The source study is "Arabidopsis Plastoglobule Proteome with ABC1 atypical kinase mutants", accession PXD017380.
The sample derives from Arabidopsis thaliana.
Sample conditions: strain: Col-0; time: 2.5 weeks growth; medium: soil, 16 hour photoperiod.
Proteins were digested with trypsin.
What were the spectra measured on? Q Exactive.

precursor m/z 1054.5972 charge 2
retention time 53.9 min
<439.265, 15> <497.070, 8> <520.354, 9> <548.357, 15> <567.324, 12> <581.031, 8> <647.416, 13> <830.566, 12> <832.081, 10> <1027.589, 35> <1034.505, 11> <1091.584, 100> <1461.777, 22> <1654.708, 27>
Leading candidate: (pyro)-QILPLVEQLPPLYM(ox)DLVK 60%
Measured neutral mass: 2107.180 Da
Assignments:
1091.58,y9
1027.59,y9-CH4SO
1461.78,y12
647.42,b6